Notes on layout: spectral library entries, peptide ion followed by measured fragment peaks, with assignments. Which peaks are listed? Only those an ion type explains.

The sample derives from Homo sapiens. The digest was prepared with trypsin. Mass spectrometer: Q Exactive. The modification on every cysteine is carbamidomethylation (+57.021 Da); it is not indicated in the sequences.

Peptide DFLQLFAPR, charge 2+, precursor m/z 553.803
(175.118, 10) "y1"
(214.154, 3) "int(LQ-CO)"
(235.107, 69) "a2"
(242.149, 20) "int(LQ)"
(245.091, 2) "b2-H2O"
(255.144, 12) "y2-NH3"
(263.102, 60) "b2"
(272.170, 17) "y2"
(343.207, 25) "y3"
(355.232, 2) "int(LQL)"
(376.184, 13) "b3"
(389.216, 2) "int(FLQ)"
(490.275, 69) "y4"
(504.244, 2) "b4"
(603.359, 100) "y5"
(714.391, 24) "y6-NH3"
(731.418, 92) "y6"
(844.500, 46) "y7"
Reliability: firm

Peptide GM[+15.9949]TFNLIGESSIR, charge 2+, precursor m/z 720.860
(173.128, 4) "int(SI-CO)"
(175.119, 15) "y1"
(201.122, 3) "int(SI)"
(205.064, 10) "b2"
(228.133, 3) "int(NL)"
(242.113, 3) "b3-CH4SO"
(249.121, 3) "int(TF)"
(288.101, 5) "b3-H2O"
(306.110, 11) "b3"
(462.265, 13) "y4"
(550.196, 3) "b5-NH3"
(648.329, 100) "y6"
(761.415, 78) "y7"
(874.501, 25) "y8"
(988.545, 58) "y9"
(1135.613, 29) "y10"
(1236.658, 25) "y11"
Reliability: firm

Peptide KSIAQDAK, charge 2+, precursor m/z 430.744
(147.112, 39) "y1"
(199.106, 3) "b2-NH3"
(218.149, 38) "y2"
(315.130, 7) "int(AQD)"
(333.176, 14) "y3"
(532.269, 25) "y5"
(643.339, 27) "b6"
(645.354, 25) "y6"
(714.374, 9) "b7"
(732.384, 100) "y7"
Reliability: firm

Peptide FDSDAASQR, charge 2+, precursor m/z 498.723
(175.118, 14) "y1"
(203.066, 2) "int(DS)"
(235.106, 25) "a2"
(263.102, 27) "b2"
(303.177, 2) "y2"
(358.669, 2) "y7-H2O(2+)"
(390.209, 13) "y3"
(461.245, 32) "y4"
(532.283, 44) "y5"
(647.311, 19) "y6"
(734.340, 100) "y7"
(831.363, 4) "y8-H2O"
(849.368, 49) "y8"
Reliability: firm

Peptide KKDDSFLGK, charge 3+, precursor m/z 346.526
(147.112, 33) "y1"
(186.123, 21) "y2-H2O"
(187.107, 9) "y2-NH3"
(204.133, 100) "y2"
(235.615, 9) "b4-NH3(2+)"
(317.217, 82) "y3"
(355.195, 5) "b3-NH3"
(464.288, 24) "y4"
(470.222, 7) "b4-NH3"
(551.318, 9) "y5"
(557.255, 11) "b5-NH3"
(574.277, 7) "b5"
(693.353, 37) "a6"
(704.324, 15) "b6-NH3"
(721.350, 15) "b6"
Reliability: firm